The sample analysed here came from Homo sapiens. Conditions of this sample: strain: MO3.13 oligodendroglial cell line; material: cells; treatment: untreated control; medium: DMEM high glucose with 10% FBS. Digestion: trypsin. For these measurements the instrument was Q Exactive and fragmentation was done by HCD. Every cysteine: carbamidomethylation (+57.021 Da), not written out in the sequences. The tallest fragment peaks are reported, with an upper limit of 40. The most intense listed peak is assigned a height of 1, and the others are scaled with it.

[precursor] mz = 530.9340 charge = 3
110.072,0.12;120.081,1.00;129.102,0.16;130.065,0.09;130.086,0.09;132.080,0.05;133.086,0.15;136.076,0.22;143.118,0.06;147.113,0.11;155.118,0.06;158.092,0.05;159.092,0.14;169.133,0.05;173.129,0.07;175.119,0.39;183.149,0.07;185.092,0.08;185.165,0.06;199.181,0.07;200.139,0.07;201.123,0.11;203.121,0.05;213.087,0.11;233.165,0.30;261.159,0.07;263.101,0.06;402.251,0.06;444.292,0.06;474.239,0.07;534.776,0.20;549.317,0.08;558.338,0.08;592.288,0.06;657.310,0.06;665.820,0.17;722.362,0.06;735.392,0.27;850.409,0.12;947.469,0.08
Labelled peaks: 175.12: y(1), 444.29: y(4), 558.34: y(5), 592.29: y(11)(2+), 665.82: y(12)(2+), 722.36: y(13)(2+), 261.16: b(2), 158.09: y(1)-NH3, 657.31: y(12)-NH3(2+), 233.17: a(2), 120.08: imm F
ID: FLFDSVSSQNVGLR + a sodium ion in place of a proton (+21.982 Da) (site open) (40%) or another sequence or form (60%)